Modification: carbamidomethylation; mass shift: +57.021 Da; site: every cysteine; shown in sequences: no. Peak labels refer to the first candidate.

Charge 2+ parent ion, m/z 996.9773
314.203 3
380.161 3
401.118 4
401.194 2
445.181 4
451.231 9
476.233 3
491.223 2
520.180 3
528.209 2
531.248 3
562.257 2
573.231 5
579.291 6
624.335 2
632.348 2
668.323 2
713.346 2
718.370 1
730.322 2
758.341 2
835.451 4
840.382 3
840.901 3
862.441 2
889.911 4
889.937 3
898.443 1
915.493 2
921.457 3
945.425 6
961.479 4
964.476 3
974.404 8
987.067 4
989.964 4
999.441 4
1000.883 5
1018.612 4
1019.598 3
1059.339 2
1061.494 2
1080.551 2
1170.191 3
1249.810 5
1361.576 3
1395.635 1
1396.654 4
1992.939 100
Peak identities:
* 632.348 = y5
* 1395.635 = y12
* 840.382 = y14++ +HF
* 889.911 = y15++ +V
* 451.231 = b4
* 1361.576 = b12
* 1061.494 = y9-H2O
* 531.248 = y9-H2O++
Top hit: VDVHFCGVNFADILACR, probability 90%
Modifications: only the fixed ones; Calculated mass: 1991.9346 Da; Backbone bonds with an ion: 5 of 16; Protein match: Quinone oxidoreductase-like protein 2 (Cryzl2, Q3UNZ8); Order not fixed by the main ion series: V1-D2, C6-D12, I13-R17

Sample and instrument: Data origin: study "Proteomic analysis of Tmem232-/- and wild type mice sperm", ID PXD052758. Sample from Mus musculus. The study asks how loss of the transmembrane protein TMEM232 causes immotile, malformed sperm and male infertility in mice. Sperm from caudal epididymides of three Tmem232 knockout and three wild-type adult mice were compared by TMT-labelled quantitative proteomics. Experimental condition: material: sperm from caudal epididymis; time: 8 weeks old; multiplexed genotypes: Tmem232 knockout and wild type. Cleavage enzyme: trypsin. What were the spectra measured on? timsTOF Pro. Multiply charged fragments may be listed at their singly charged m/z, since the data were charge-deconvoluted.